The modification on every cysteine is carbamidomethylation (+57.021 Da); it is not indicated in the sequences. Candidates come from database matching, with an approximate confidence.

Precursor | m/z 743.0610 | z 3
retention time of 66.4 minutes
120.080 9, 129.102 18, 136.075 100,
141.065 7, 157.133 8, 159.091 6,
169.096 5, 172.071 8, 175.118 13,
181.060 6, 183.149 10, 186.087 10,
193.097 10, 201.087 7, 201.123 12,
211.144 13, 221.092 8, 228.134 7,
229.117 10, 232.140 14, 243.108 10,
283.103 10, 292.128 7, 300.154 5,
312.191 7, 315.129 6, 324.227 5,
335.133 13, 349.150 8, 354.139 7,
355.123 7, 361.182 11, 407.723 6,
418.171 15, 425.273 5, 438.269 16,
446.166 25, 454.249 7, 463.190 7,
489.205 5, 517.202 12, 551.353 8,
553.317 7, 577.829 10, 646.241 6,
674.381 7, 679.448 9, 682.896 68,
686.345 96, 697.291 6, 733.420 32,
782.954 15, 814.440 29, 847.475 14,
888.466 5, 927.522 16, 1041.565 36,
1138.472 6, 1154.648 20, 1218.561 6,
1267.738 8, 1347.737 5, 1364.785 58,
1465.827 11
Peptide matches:
  AGYGNAEVTPLLNLKPVEEGR | 99%
Calculated mass: 2226.1644 Da | Share of listed intensity explained: 85% | Cleavages seen: 16 of 20 | Protein: Survival of motor neuron-related-splicing factor 30 (SMNDC1, O75940)
Labelled peaks: 136.075 imm. Y; 686.345 y6; 682.896 y12++; 1364.785 y12; 1041.565 y9; 733.420 y13++; 814.440 y7; 446.166 b5-NH3; 1154.648 y10; 927.522 y8; 438.269 int. PLLN; 782.954 y14++; 847.475 y15++; 232.140 y2; 175.118 y1; 335.133 int. YGN; 211.144 int. PL; 201.123 int. VT; 517.202 b6-NH3; 361.182 y3; 1465.827 y13; 183.149 int. PL-CO; 577.829 y10++; 193.097 int. GY-CO; 186.087 int. NA; 229.117 int. EV; 243.108 int. GNA; 679.448 int. PLLNLK; 551.353 int. PLLNL; 172.071 int. GN; 221.092 int. GY; 349.150 b4; 1267.738 y11; 201.087 int. AE; 463.190 b5; 292.128 b3; 312.191 int. TPL; 674.381 y12-NH3++; 228.134 int. LN; 407.723 y7++; 315.129 int. NAE; 646.241 b7-NH3; 300.154 int. AEV; 324.227 int. PLL; 425.273 int. TPLL

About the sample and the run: Sampled organism(s): Homo sapiens. The sample: clinical group: histologically normal; time: adult; material: B cells; extract: basic reversed-phase peptide fractionation; method: basic reversed-phase fractionation, LTQ Orbitrap Elite; fraction: 15. Dissociation method: HCD.